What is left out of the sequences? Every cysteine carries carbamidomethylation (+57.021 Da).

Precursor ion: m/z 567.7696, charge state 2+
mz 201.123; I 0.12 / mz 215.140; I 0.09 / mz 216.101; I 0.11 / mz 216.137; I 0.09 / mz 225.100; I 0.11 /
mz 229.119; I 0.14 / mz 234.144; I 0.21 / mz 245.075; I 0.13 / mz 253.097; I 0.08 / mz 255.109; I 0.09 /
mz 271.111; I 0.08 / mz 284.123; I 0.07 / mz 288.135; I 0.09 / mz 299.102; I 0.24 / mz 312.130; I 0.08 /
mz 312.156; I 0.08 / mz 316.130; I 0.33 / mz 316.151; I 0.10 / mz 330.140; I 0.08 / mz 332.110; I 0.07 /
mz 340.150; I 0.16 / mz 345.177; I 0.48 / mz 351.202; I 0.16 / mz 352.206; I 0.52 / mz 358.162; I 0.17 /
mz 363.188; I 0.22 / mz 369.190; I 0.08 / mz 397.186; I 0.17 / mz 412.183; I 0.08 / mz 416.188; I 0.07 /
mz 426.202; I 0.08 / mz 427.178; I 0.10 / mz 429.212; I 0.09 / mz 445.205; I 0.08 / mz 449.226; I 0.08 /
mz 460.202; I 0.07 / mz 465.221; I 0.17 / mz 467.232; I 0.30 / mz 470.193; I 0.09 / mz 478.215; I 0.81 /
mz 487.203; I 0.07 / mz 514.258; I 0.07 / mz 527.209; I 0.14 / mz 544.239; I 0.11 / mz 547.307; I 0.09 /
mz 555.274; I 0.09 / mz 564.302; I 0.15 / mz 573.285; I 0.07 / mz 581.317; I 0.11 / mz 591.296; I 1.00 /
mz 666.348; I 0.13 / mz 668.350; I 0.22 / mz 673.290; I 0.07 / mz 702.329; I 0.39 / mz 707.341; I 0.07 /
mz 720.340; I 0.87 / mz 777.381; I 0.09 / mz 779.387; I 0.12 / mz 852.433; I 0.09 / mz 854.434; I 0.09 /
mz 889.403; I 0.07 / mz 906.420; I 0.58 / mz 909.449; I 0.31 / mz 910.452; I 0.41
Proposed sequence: EVWEIDESK - 99%
Modified residues: none
Theoretical neutral mass: 1133.5241 Da
Intensity explained: 56%
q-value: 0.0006
Residues whose order the peaks leave open: E1-V2, S8-K9
Annotated peaks: a2 201.123, y2-H2O 216.137, b2 229.119, y2 234.144, DE internal 245.075, WE-CO internal 288.135, WE internal 316.130, DES internal 332.110, EID-H2O internal 340.150, y3-H2O 345.177, EID internal 358.162, y3 363.188, b3-H2O 397.186, WEI internal 429.212, y7-NH3++ 445.205, y4-H2O 460.202, y4 478.215, EIDE internal 487.203, b4 544.239, y5-H2O 573.285, y5 591.296, y6-H2O 702.329, y6 720.340, y7-NH3 889.403, y7 906.420

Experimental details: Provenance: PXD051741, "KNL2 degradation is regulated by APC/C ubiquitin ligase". The specimen is from Arabidopsis thaliana. Sample details: extract: IgG bead affinity purification, in-gel tryptic digest. For digestion, trypsin was used. Acquisition was done on maXis.